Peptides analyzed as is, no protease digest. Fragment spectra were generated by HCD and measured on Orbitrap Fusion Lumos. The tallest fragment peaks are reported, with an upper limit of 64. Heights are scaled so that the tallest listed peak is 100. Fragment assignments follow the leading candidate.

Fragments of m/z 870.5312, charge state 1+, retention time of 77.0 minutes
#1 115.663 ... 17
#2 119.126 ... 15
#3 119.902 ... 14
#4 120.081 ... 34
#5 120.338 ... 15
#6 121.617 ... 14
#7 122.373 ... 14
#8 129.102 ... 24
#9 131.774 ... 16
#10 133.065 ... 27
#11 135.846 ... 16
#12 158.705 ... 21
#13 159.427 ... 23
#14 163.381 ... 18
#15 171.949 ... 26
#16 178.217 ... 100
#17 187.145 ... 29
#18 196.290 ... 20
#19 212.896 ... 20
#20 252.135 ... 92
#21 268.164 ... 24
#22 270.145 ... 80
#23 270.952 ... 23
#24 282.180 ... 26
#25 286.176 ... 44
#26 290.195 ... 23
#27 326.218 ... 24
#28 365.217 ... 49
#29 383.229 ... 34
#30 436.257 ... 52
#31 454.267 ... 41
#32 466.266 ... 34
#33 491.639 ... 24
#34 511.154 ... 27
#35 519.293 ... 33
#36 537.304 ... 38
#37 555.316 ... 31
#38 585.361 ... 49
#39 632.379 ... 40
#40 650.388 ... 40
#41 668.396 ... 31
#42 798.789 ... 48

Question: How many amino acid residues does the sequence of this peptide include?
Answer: It contains 9 residues.

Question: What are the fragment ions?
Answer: 585.361 y6, 286.176 b3, 383.229 b4, 454.267 b5, 555.316 b6, 668.396 b7, 365.217 b4-18, 436.257 b5-18, 537.304 b6-18, 650.388 b7-18, 252.135 int. ATP-18, 270.145 int. ATP

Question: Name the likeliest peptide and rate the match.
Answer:
1. LATPATLAL	0.99

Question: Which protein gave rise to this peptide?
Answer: Ly-6/neurotoxin-like protein 1 (LYNX1, P0DP58), residues 96 to 104.

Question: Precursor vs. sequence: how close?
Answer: The mass error is +2.0 ppm, as the calculated m/z is 870.5295.

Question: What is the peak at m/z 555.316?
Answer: The ion observed at m/z 555.316 is b6. It represents the first 6 residues (LATPAT), charge 1+.